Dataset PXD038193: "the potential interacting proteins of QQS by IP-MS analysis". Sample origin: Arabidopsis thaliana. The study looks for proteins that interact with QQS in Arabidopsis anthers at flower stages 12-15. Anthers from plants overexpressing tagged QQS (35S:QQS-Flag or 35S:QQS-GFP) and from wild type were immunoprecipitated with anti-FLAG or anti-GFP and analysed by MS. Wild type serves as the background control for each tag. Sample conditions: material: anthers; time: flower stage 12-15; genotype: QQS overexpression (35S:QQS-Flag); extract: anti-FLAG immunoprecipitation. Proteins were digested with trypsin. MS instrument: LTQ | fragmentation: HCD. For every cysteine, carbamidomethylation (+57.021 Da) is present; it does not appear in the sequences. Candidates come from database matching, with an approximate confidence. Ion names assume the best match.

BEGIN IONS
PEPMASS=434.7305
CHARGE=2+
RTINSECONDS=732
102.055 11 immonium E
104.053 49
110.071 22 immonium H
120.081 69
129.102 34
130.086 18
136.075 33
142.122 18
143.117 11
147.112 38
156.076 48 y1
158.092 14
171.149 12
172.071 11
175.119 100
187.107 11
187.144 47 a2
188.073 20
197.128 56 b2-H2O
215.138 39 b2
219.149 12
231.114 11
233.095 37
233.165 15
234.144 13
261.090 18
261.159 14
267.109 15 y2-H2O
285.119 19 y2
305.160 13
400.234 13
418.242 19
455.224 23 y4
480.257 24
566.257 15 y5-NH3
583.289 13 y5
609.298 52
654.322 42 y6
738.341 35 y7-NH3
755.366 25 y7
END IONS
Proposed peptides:
  ITAQGLEH | secure
Modified residues: none | Elemental formula: C37H61N11O13 | Matched intensity: 38% | Backbone bonds with an ion: 6 of 7 | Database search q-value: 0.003 | Precursor neutral mass: 867.446 Da | Residues the ladder does not order: G5-L6